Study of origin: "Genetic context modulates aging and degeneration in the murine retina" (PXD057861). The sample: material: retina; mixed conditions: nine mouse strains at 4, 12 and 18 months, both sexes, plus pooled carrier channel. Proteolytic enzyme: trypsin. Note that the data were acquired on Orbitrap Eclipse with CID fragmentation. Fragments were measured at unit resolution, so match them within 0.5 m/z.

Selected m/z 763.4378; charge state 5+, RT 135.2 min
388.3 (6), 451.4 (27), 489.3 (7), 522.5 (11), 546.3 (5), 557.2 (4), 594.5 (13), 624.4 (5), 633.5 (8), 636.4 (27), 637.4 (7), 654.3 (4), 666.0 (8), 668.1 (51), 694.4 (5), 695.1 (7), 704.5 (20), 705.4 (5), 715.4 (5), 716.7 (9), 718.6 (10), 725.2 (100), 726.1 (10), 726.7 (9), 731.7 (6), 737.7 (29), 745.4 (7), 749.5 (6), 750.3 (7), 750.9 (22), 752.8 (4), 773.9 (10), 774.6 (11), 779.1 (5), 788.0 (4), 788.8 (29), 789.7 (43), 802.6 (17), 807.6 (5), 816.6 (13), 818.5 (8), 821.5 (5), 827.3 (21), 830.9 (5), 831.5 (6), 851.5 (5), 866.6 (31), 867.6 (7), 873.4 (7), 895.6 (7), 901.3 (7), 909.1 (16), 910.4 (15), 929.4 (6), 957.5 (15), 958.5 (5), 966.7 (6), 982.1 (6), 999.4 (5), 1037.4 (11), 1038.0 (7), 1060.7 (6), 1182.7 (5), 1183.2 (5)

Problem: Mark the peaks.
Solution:
451.4  y1 +K[+304.2071]
522.5  y2 +A
636.4  y3 +N
749.5  y4 +I
718.6  y14^3
737.7  y15^3 +G
789.7  y17^3 +VG
827.3  y18^3 +L
1037.4  y24^3
489.3  b2 +[+304.2071]-LA
704.5  b4 +SQ
594.5  b9^2
668.1  b10^2 +F
802.6  b13^2 +LVG
866.6  b15^2 +GA
910.4  b16^2 +S
1182.7  b18^2 +LK[+304.2071]
957.5  b17-H2O^2
637.4  y3 isotope
705.4  b4 isotope

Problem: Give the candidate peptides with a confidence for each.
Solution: {"[+304.2071]-LASQPDVDGFLVGGASLK[+304.2071]PEFVDIINAK[+304.2071]": "confident"}

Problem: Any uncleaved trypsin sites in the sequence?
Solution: No, none.